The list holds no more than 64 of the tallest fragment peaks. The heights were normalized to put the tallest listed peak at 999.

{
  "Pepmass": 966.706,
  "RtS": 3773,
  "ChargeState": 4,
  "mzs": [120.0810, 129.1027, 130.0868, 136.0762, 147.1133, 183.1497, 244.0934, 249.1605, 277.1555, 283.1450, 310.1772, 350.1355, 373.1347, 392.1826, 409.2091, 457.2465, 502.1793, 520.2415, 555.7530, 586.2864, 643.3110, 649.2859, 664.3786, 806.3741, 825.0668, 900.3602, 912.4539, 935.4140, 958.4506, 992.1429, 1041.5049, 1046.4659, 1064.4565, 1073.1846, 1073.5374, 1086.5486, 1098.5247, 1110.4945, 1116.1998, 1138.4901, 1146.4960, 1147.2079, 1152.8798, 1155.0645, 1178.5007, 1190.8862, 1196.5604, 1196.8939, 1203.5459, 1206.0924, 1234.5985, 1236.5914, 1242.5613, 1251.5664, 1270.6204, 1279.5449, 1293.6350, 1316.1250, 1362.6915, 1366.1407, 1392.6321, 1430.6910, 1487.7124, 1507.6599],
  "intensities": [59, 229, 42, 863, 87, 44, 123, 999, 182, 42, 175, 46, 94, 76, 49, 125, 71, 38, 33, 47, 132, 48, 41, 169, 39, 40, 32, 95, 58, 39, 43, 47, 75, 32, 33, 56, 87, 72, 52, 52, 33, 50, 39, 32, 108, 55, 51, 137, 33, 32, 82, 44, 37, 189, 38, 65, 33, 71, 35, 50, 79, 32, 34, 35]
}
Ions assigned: 147.1133 (y(1)+ +K), 310.1772 (y(2)+ +Y), 457.2465 (y(3)+ +F), 586.2864 (y(4)+ +E), 643.3110 (y(5)+ +G), 806.3741 (y(6)+ +Y), 935.4140 (y(7)+ +E), 1064.4565 (y(8)+ +E), 1366.1407 (y(22)++), 1196.5604 (y(29)+++), 277.1555 (b(2)+ +YI), 392.1826 (b(3)+ +D), 520.2415 (b(4)+ +Q), 649.2859 (b(5)+ +E), 1234.5985 (b(10)+), 1362.6915 (b(11)+ +K), 129.1027 (y(1)-H2O+), 130.0868 (y(1)-NH3+), 249.1605 (a(2)+), 244.0934 (internal DQ), 350.1355 (internal EYG), 373.1347 (internal DQE), 502.1793 (internal DQEE), 120.0810 (immonium F), 136.0762 (immonium Y), 1196.8939 (y(29)+++ M+1)
Match: YIDQEELNKTKPIWTRN[+0.9840]PDDITQEEYGEFYK (about even, 55%); alternatively YIDQEELNKTKPIWTRNPDDITQ[+0.9840]EEYGEFYK (less likely, 35%)
Positional isomers that this scan does not fully resolve.
Protein: Heat shock protein HSP 90-beta (HSP90AB1, P08238); Protein positions: 276-306; Organism: Homo sapiens; Precursor neutral mass: 3862.795 Da

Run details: The sample material stems from Homo sapiens. Experimental condition: clinical group: histologically normal; time: fetal; material: liver; extract: basic reversed-phase peptide fractionation; method: basic reversed-phase fractionation, LTQ Orbitrap Elite; fraction: 09. Proteolysis was carried out with trypsin. Tandem mass spectra were obtained by HCD.